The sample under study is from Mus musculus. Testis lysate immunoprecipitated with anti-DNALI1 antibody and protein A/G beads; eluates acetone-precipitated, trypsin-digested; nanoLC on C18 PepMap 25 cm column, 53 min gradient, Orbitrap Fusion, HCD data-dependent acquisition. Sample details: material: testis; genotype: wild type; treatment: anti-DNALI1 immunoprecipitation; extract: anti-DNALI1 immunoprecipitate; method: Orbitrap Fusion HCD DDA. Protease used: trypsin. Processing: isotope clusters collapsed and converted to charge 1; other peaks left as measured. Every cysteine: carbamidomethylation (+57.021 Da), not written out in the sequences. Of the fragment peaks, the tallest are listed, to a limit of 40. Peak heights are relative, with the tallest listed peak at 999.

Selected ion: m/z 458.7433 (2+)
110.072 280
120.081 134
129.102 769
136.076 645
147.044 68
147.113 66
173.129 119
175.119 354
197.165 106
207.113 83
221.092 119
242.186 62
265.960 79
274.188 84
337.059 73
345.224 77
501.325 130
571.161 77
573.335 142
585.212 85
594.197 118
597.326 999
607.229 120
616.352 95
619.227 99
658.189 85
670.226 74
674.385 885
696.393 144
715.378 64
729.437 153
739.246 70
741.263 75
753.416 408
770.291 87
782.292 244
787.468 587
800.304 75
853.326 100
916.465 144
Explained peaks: 110.072 is immonium H; 136.076 is immonium Y; 175.119 is y1; 221.092 is b2; 274.188 is y2; 597.326 is y4; 696.393 is y5; 753.416 is y6
Top hit: YGVHWVR (confidence 0.98)
Formula: C44H61N13O9
Mass error: +0.6 ppm
Matched intensity: 37%
Bond coverage: 5 of 6
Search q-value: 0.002
Precursor neutral mass: 915.472 Da
Residues whose order the peaks leave open: H4-W5